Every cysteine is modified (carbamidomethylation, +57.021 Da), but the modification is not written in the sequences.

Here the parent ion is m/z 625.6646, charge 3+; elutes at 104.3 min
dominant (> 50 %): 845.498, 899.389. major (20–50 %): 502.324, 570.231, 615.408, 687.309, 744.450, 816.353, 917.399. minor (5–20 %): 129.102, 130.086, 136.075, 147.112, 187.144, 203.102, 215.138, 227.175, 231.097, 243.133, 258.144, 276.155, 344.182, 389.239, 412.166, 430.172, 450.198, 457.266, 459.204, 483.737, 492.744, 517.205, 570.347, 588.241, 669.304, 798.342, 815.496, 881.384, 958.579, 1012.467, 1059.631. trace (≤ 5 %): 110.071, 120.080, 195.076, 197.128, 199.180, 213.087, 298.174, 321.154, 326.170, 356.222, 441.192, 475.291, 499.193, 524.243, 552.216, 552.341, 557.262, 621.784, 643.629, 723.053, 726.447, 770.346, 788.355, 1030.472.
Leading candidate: EYHSAVETITEILLEK (0.99)
Mods: none
Molecular formula: C84H135N19O29
Mass error: +2.5 ppm
Explained intensity: 88%
From protein: Inactive ATP-dependent zinc metalloprotease FTSHI 4 (KIW84_051984, A0A9D4WMH4)
Protein's organism: Pisum sativum
Neutral mass: 1873.972 Da
Order not shown by the fragments: E1-H3
Peak assignments: 110.071 (imm H), 129.102 (y1-H2O), 130.086 (y1-NH3), 136.075 (imm Y), 147.112 (y1), 187.144 (internal-TI-CO), 197.128 (internal-TI-H2O), 199.180 (internal-IL-CO), 203.102 (internal-ET-CO), 213.087 (internal-ET-H2O), 215.138 (internal-TI), 227.175 (internal-IL), 231.097 (internal-ET), 243.133 (internal-EI), 258.144 (y2-H2O), 276.155 (y2), 326.170 (internal-ETI-H2O), 344.182 (internal-ETI), 389.239 (y3), 412.166 (b3-H2O), 430.172 (b3), 450.198 (b8-H2O(2+)), 457.266 (internal-ITEI), 459.204 (b8(2+)), 499.193 (b4-H2O), 502.324 (y4), 517.205 (b4), 557.262 (b10-H2O(2+)), 570.231 (b5-H2O), 588.241 (b5), 615.408 (y5), 621.784 (b11-H2O(2+)), 669.304 (b6-H2O), 687.309 (b6), 744.450 (y6), 788.355 (a7), 798.342 (b7-H2O), 816.353 (b7), 845.498 (y7), 899.389 (b8-H2O), 917.399 (b8), 958.579 (y8), 1012.467 (b9-H2O), 1059.631 (y9)

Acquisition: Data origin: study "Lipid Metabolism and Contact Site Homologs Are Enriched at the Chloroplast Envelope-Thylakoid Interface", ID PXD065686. The sample was obtained from Lathyrus oleraceus. The sample: material: chloroplast membrane fraction; extract: sucrose gradient membrane fraction, in-gel tryptic digest. Digested with trypsin. Run on Orbitrap Eclipse.